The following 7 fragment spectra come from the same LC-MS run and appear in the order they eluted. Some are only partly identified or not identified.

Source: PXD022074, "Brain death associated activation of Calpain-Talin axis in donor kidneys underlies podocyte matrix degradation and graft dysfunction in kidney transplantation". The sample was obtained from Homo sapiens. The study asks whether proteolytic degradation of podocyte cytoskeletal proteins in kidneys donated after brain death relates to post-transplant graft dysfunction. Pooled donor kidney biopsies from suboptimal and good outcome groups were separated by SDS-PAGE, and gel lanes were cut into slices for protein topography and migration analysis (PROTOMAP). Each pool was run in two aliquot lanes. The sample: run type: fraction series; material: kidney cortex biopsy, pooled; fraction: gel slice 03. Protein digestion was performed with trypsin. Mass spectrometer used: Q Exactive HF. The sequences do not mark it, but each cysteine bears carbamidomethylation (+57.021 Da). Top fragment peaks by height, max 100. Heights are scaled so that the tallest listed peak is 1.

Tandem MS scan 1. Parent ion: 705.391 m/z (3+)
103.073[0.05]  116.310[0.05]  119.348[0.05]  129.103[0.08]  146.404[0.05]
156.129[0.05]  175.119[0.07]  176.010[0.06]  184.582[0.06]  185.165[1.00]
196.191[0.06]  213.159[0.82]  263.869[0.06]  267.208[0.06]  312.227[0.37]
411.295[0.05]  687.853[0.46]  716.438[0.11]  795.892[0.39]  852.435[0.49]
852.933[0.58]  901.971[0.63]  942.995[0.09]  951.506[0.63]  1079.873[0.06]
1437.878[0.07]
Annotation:
ion	m/z
y1	175.119
y6	716.438
y12²⁺	687.853
y14²⁺	795.892
y15²⁺	852.435
y16²⁺	901.971
y17²⁺	951.506
b2	213.159
b3	312.227
b4	411.295
y17-NH3²⁺	942.995
a2	185.165
y15²⁺ M+1	852.933
Candidate sequences:
  VIVVITDGRSQDDVNKISR: 0.90
Modifications: none
Backbone bonds with an ion: 7 of 18
Protein: Collagen alpha-1(XIV) chain (COL14A1, Q05707)
Precursor neutral mass: 2113.151 Da
Stretches of unproven order: V1-I2, T6-D7, G8-D13, V14-S18

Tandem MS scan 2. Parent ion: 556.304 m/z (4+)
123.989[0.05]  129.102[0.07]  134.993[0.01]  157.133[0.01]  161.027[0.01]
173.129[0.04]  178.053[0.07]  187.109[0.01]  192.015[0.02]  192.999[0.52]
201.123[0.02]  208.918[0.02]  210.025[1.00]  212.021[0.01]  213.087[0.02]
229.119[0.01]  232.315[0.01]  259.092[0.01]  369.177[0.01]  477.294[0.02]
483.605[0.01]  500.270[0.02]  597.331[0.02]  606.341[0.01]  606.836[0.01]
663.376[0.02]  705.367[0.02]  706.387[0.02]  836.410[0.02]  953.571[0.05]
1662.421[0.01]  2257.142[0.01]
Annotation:
ion	m/z
y9	953.571
y9²⁺	477.294
y11²⁺	606.341
y13²⁺	706.387
b2	229.119
b5	500.270
b6	597.331
y1-H2O	129.102
a2	201.123
Candidate sequences:
  IDVTAPDVSIEEPEGKLKGPK: 0.90
Modifications: none
Backbone bonds with an ion: 6 of 20
Protein: Neuroblast differentiation-associated protein AHNAK (AHNAK, Q09666)
Precursor neutral mass: 2221.187 Da
Stretches of unproven order: I1-D2, V3-A5, D7-V8, S9-I10, P13-K21

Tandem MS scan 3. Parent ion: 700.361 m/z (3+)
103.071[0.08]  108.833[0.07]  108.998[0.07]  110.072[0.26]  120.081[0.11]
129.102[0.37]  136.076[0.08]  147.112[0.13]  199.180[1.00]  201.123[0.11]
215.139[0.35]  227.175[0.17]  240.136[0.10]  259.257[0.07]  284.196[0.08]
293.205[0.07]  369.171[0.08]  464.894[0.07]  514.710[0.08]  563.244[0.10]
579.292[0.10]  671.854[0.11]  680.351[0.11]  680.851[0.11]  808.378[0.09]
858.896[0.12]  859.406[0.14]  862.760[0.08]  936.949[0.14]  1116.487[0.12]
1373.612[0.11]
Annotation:
ion	m/z
y1	147.112
y10	1116.487
y12	1373.612
y14²⁺	808.378
y15²⁺	858.896
y17²⁺	936.949
b2	227.175
b3	284.196
y1-H2O	129.102
b13-H2O²⁺	680.351
b13-NH3²⁺	680.851
a2	199.180
VT internal	201.123
imm. F	120.081
imm. Y	136.076
Candidate sequences:
  LIGVTEIEKGSSYGNQEFK: 0.90
Modifications: none
Backbone bonds with an ion: 7 of 18
Protein: 1-acyl-sn-glycerol-3-phosphate acyltransferase gamma (AGPAT3, Q9NRZ7)
Precursor neutral mass: 2098.061 Da
Stretches of unproven order: E6-I7, E8-K9, G10-F18

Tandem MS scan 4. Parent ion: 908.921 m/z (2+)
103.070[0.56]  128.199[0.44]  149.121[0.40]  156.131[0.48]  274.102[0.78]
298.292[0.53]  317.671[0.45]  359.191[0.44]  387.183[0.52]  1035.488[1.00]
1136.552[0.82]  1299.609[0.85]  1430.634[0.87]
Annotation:
ion	m/z
y8	1035.488
y9	1136.552
y10	1299.609
y11	1430.634
b3	274.102
b4	387.183
a4	359.191
Candidate sequences:
  GTDIMYTGTLDCWRK: 0.90
Modifications: only the fixed ones
Backbone bonds with an ion: 5 of 14
Protein: ADP/ATP translocase 2 (SLC25A5, P05141)
Precursor neutral mass: 1815.827 Da
Stretches of unproven order: G1-D3, G8-K15

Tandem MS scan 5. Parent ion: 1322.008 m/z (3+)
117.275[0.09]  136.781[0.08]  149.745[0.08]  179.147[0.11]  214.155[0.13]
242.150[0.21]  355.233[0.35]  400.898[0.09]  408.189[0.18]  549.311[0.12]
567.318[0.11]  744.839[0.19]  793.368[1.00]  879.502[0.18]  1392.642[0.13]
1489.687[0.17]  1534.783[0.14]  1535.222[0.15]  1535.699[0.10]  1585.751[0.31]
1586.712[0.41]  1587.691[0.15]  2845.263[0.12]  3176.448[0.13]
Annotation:
ion	m/z
y3	408.189
y13²⁺	744.839
y14²⁺	793.368
b2	242.150
b3	355.233
b5-NH3	567.318
a2	214.155
Candidate sequences:
  QLLQTVNVPIIDGAKEVSSLEGSPPPCLGQEEAVCTK: 0.60
Precursor neutral mass: 3963.002 Da

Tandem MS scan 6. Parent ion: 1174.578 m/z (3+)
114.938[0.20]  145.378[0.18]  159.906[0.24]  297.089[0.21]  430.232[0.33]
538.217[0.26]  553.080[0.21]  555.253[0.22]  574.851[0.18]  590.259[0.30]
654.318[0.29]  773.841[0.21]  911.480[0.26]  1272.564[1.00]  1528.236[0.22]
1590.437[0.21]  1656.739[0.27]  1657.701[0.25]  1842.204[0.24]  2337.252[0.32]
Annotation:
ion	m/z
y4	430.232
y5	590.259
y11	1272.564
b7-H2O	654.318
Candidate sequences:
  GDVDVSVPKLEGDLTGPSVGVEVPDVELECPDAK: 0.60
Precursor neutral mass: 3520.712 Da

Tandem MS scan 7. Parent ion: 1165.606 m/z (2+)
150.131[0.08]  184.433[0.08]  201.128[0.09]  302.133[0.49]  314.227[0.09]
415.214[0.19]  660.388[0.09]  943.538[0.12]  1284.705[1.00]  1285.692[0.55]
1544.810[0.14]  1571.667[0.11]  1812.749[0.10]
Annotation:
ion	m/z
y5	660.388
y8	943.538
y11	1284.705
b3	302.133
b4	415.214
Candidate sequences:
  SVDLVSSVDGSPPFPVSLSWVR: 0.60
Precursor neutral mass: 2329.197 Da